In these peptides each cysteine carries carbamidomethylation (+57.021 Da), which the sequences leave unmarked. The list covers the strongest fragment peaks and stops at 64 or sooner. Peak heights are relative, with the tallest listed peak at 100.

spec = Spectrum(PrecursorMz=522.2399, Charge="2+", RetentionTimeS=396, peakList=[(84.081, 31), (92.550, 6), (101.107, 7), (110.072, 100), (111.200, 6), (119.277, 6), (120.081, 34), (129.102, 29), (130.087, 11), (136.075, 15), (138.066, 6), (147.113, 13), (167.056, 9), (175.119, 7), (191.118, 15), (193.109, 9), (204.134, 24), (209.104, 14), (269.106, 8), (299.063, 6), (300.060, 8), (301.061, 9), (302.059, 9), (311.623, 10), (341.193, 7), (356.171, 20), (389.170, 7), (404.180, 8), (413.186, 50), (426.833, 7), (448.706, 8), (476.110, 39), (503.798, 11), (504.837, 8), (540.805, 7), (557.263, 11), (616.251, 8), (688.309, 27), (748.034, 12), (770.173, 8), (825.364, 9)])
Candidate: FAHMESHGK (confident)
Modifications: none; Chemical formula: C45H66N14O13S; Error: -0.2 ppm; Share of listed intensity explained: 68%; Cleavages seen: 8 of 8; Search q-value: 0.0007; Protein: Uncharacterized protein (PF3D7_1353100, Q8IDG9); Species: Plasmodium falciparum; Precursor neutral mass: 1042.465 Da
Annotation: 84.081 (immonium K-17), 101.107 (immonium K), 110.072 (immonium H), 120.081 (immonium F), 129.102 (y1-18), 130.087 (y1-17), 147.113 (y1), 191.118 (a2), 204.134 (y2), 209.104 (internal AH), 269.106 (internal HM), 341.193 (y3), 356.171 (b3), 404.180 (y7-18^2), 413.186 (y7^2), 448.706 (y8^2), 557.263 (y5), 616.251 (b5), 688.309 (y6), 825.364 (y7)

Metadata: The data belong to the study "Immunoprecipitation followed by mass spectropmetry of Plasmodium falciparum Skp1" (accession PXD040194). organism=Plasmodium falciparum 3D7. Protein digestion was performed with trypsin. Fragmentation by HCD; spectra measured on Q Exactive HF.